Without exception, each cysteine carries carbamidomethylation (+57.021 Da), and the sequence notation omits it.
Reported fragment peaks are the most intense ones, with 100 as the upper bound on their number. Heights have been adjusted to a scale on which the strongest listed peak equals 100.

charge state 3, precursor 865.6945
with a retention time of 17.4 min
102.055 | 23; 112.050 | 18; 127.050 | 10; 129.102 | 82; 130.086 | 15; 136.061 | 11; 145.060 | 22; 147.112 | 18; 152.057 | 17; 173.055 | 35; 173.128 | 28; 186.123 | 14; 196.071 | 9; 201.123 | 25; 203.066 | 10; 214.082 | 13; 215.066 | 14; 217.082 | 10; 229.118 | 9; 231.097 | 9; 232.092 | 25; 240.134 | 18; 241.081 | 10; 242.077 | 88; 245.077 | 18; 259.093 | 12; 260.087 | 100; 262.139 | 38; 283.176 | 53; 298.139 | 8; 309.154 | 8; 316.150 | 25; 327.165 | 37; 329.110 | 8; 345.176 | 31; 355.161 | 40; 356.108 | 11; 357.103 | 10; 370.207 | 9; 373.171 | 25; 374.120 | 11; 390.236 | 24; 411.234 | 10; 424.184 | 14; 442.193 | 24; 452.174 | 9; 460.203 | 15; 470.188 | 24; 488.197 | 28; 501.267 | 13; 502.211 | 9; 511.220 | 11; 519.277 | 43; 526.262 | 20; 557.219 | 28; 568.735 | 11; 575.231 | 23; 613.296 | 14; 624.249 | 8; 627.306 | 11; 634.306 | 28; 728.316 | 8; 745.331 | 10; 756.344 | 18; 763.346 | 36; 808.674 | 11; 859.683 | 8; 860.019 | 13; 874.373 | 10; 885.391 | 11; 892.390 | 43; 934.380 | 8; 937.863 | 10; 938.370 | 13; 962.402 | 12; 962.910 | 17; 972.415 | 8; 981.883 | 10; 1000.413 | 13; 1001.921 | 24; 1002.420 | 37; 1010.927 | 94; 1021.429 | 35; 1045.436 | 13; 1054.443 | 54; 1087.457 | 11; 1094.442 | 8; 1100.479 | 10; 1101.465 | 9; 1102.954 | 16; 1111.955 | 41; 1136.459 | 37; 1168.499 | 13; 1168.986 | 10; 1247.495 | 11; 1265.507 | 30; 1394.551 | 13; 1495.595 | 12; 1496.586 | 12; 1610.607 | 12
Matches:
1. N[+0.9840]GSLDSPGKQDTEEDEEEDEKDK [near certain]
PTMs: deamidation on N1
Molecular formula: C102H159N27O52
Calculated monoisotopic mass: 2594.0627 Da
Error: -0.4 ppm
Intensity explained: 82%
Bond coverage: 19 of 22
Taxon: Homo sapiens
Precursor neutral mass: 2594.062 Da
Stretches of unproven order: N1-G2, G8-Q10
Fragment assignments: 147.11 -> y1; 262.14 -> y2; 390.24 -> y3; 519.28 -> y4; 634.31 -> y5; 763.35 -> y6; 892.39 -> y7; 1021.43 -> y8; 511.22 -> y8++; 1136.46 -> y9; 568.74 -> y9++; 1265.51 -> y10; 1394.55 -> y11; 1495.60 -> y12; 1610.61 -> y13; 962.40 -> y16++; 1010.93 -> y17++; 1054.44 -> y18++; 1111.96 -> y19++; 1168.50 -> y20++; 173.06 -> b2; 260.09 -> b3; 373.17 -> b4; 488.20 -> b5; 575.23 -> b6; 1100.48 -> b11; 129.10 -> y1-H2O; 130.09 -> y1-NH3; 501.27 -> y4-H2O; 745.33 -> y6-H2O; 874.37 -> y7-H2O; 502.21 -> y8-H2O++; 1247.50 -> y10-H2O; 624.25 -> y10-H2O++; 1001.92 -> y17-H2O++; 1002.42 -> y17-NH3++; 1045.44 -> y18-H2O++; 1102.95 -> y19-H2O++; 242.08 -> b3-H2O; 355.16 -> b4-H2O; 470.19 -> b5-H2O; 557.22 -> b6-H2O; 145.06 -> a2; 232.09 -> a3; 345.18 -> a4; 460.20 -> a5; 859.68 -> precursor-H2O+++; 860.02 -> precursor-NH3+++; 173.13 -> int. SL-CO; 186.12 -> int. GK; 201.12 -> int. SL; 203.07 -> int. DS; 217.08 -> int. DT; 229.12 -> int. LD; 231.10 -> int. TE; 241.08 -> int. EE-H2O; 245.08 -> int. ED; 259.09 -> int. EE; 283.18 -> int. PGK; 298.14 -> int. SLD-H2O; 316.15 -> int. SLD; 356.11 -> int. EED-H2O; 370.21 -> int. SPGK; 374.12 -> int. EED; 411.23 -> int. PGKQ; 526.26 -> int. PGKQD; 627.31 -> int. PGKQDT; 102.06 -> imm E; 962.91 -> y16++ iso1; 1496.59 -> y12 iso1

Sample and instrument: Biological source: Homo sapiens. Fragmentation technique: HCD.